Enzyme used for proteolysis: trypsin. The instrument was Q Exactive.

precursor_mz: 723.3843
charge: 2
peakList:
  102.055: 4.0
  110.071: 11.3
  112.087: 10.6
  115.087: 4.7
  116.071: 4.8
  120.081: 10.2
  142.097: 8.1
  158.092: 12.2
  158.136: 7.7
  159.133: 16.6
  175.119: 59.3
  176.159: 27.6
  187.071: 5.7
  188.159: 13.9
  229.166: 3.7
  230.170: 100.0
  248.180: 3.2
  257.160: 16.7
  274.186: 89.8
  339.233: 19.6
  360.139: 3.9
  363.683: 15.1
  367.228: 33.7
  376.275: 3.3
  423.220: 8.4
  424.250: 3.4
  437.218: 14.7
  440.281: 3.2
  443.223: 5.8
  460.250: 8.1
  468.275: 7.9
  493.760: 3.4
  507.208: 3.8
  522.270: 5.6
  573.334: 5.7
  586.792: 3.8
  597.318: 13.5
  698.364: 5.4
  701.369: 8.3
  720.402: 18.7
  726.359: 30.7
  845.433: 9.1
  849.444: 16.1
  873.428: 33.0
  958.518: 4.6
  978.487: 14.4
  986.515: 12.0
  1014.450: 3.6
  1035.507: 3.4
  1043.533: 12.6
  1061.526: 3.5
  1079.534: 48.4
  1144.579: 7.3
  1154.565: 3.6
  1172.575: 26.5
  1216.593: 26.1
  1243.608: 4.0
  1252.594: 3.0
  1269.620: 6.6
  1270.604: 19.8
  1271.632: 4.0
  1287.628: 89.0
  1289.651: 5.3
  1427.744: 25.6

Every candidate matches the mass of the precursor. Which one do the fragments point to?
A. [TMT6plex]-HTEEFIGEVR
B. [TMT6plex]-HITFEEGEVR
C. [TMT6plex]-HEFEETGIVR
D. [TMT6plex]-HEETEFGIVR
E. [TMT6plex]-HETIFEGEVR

Answer: A

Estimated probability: 99%
Matched peaks:
230.170  intact tag
274.186  y2
175.119  y1
1079.534  y9
367.228  b1
873.428  b5
726.359  b4
1172.575  b8
339.233  a1
720.402  y6
257.160  y2-NH3
849.444  y7
437.218  b5(2+)
978.487  y8
597.318  b3
1043.533  b7
158.092  y1-NH3
986.515  b6
110.071  Imm-H
112.087  Imm-R-NH3
120.081  Imm-F
845.433  a5
460.250  y4
468.275  b2
1144.579  a8
443.223  y4-NH3
573.334  y5
187.071  int GE
522.270  b7(2+)
698.364  a4
958.518  a6
102.055  Imm-E
1271.632  b9
360.139  int TEE
586.792  b8(2+)
507.208  int TEEF
1154.565  b8-H2O
1061.526  y9-H2O
493.760  b6(2+)
440.281  a2